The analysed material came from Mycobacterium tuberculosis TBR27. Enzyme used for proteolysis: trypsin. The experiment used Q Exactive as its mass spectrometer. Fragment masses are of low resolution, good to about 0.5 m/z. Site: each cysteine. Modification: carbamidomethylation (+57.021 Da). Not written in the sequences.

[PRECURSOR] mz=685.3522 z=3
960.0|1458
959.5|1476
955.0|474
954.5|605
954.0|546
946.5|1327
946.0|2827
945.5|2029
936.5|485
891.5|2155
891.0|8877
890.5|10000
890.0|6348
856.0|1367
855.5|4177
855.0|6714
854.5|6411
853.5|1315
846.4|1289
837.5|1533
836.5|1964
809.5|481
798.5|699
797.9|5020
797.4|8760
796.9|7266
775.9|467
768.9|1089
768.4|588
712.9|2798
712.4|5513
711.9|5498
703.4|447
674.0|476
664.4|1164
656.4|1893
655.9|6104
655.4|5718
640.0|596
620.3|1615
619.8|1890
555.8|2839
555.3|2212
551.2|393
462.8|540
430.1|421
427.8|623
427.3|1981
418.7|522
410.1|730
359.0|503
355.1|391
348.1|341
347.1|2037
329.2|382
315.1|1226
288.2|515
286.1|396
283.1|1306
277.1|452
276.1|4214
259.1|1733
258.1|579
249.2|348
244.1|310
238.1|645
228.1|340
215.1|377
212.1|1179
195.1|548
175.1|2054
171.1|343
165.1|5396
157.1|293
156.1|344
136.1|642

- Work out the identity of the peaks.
  175.1 y1; 853.5 y8; 427.3 y8^2+; 555.3 y11^2+; 619.8 y12^2+; 655.4 y13^2+; 711.9 y14^2+; 768.9 y15^2+; 796.9 y16^2+; 854.5 y17^2+; 890.0 y18^2+; 954.0 y19^2+; 276.1 b2; 347.1 b3; 945.5 b9; 836.5 y8-NH3; 258.1 b2-H2O; 259.1 b2-NH3; 329.2 b3-H2O

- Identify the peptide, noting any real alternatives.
  M[+15.9949]QADGLIAENAAPAGTPVRR [fairly confident] / AAYIADYADRM[+15.9949]APVLAAQK [doubtful]
Different peptides fit this precursor.